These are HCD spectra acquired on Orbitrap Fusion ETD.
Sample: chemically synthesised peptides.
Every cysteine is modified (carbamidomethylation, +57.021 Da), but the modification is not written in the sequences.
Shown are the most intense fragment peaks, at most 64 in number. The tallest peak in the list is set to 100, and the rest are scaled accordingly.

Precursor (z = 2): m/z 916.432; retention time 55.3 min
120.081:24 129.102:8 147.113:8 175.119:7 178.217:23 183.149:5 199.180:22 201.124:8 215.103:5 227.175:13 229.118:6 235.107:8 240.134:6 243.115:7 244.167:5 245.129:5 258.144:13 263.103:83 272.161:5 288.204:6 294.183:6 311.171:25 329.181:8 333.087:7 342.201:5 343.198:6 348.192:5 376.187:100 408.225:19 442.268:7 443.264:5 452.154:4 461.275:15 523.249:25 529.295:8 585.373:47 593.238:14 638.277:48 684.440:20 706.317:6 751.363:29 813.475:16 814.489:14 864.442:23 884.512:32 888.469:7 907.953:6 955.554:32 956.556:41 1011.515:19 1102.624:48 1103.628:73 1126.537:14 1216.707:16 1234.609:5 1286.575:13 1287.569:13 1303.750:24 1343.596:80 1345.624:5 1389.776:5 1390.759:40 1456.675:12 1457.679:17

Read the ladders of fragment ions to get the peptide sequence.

The 2+ precursor ion, m/z 916.432, has neutral mass 1830.849 Da.

With water plus a proton (19.018) as the starting point, the y ladder from the C-terminus reads:
y1 147.113: +128.095 = K
y2 294.183: +147.070 = F
y3 408.225: +114.042 = N
y4 523.249: +115.024 = D
y5 638.277: +115.028 = D
y6 751.363: +113.086 = L/I
y7 864.442: +113.079 = L/I
y8 1011.515: +147.073 = F
y9 1126.537: +115.022 = D
y10 1286.575: +160.038 = C(+57.02)
y11 1343.596: +57.021 = G
y12 1456.675: +113.079 = L/I
Beyond the last y ion, up to the whole peptide (MH+): 375.18 = an unread stretch

Take a proton (1.007) as the start and read the b series from the N-terminus:
b2 263.103: +262.096 = possibly D + F, or M + M
b3 376.187: +113.084 = L/I
b? 706.317: +330.130 = an unread stretch

Combined: (262.096 Da)LLGCDFLLDDNFK. These steps give only the mass of each gap. L is written for L/I.

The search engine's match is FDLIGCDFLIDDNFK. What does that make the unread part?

The gap of 262.096 is FD, calculated 262.095.
Peptide mass: 1830.850 Da (calculated).

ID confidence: 99%
Peak identities:
y1 +K 147.113
y2 +F 294.183
y3 +N 408.225
y4 +D 523.249
y5 +D 638.277
y6 +I 751.363
y7 +L 864.442
y8 +F 1011.515
y9 +D 1126.537
y10 +C 1286.575
y11 +G 1343.596
y12 +I 1456.675
b2 +FD 263.103
b3 +L 376.187
b6 +IGC 706.317
y1-H2O 129.102
a2 235.107
a3 348.192
internal LI-CO 199.180
internal DL-CO 201.124
internal LI 227.175
internal DL 229.118
internal GCD 333.087
internal DLI 342.201
imm(F) 120.081
y10 13C 1287.569
y12 13C 1457.679